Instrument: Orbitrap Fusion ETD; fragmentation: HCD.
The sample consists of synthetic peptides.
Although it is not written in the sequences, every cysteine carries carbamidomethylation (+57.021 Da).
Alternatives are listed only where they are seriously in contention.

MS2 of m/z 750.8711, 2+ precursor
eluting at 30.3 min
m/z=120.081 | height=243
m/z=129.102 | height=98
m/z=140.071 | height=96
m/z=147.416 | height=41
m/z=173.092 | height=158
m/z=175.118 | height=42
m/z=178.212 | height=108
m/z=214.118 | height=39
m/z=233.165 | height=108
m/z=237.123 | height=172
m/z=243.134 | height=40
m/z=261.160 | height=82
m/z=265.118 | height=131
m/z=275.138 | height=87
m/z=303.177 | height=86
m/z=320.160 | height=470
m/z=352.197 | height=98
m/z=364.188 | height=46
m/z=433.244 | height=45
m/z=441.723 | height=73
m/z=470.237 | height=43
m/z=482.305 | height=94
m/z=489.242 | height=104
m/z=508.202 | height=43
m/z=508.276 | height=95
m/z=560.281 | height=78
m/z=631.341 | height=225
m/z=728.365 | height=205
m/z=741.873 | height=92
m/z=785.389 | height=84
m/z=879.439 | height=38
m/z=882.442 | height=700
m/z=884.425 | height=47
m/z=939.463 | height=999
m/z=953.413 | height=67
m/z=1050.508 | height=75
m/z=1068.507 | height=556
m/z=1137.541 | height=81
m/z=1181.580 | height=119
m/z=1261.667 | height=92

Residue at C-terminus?
That is arginine (R).

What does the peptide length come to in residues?
The peptide has 15 residues.

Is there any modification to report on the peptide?
The answer is no.

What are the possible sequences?
TAFLEGPGPAAGEQR
Assignment confidence: 90%
Also possible: none close

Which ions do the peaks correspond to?
120.081 = immonium F; 173.092 = b2; 175.118 = y1; 233.165 = internal-FL-CO; 243.134 = internal-LE; 261.160 = internal-FL; 303.177 = y2; 320.160 = b3; 433.244 = b4; 441.723 = y9²⁺; 470.237 = y10²⁺; 489.242 = y4; 560.281 = y5; 728.365 = y7; 741.873 = precursor-H2O²⁺; 785.389 = y8; 882.442 = y9; 939.463 = y10; 1068.507 = y11; 1181.580 = y12

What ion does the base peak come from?
The peak at m/z 939.463 is assigned to y10, which represents the last 10 residues (GPGPAAGEQR), charge 1+.

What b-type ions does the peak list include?
b2, b3 and b4.

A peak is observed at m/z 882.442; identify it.
m/z 882.442 is due to y9, that is, the last 9 residues (PGPAAGEQR), charge 1+.